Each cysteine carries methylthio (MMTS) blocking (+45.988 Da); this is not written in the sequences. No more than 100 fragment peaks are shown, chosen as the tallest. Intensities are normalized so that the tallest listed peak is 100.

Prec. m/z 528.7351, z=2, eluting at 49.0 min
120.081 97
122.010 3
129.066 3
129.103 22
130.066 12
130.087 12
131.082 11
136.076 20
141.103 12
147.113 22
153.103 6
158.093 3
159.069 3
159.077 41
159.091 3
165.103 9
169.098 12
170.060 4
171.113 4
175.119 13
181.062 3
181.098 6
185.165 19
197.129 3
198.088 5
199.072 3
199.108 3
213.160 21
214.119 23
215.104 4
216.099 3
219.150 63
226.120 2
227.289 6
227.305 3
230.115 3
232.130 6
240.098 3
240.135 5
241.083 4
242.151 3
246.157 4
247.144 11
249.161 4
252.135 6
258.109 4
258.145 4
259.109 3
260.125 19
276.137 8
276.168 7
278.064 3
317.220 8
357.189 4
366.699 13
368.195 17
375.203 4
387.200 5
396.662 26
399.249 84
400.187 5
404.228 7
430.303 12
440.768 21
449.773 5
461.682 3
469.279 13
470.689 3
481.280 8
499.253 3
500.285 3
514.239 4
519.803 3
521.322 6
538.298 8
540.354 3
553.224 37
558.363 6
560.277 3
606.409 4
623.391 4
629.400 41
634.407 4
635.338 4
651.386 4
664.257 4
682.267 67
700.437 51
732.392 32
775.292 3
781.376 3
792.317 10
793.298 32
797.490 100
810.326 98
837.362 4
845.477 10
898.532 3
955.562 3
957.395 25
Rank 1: VFQECQTR (0.99)
Calculated mass: 1055.4528 Da
Intensity explained: 37%
Backbone bonds with an ion: 7 of 7
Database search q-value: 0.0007
Residues the ladder does not order: none
Fragment ions:
imm F: 120.081
y1-NH3: 158.093
y1: 175.119
a2: 219.150
b2: 247.144
y2: 276.168
b3-H2O: 357.189
b3: 375.203
y3-NH3: 387.200
y6-H2O^2: 396.662
y3: 404.228
y7-NH3^2: 470.689
y4: 553.224
y5-H2O: 664.257
y5: 682.267
y6-H2O: 792.317
y6-NH3: 793.298
y6: 810.326
y7: 957.395

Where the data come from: Sample source (organism): Arabidopsis thaliana. Proteins were subjected to digestion with trypsin. Data were collected with HCD fragmentation on Orbitrap Exploris 480.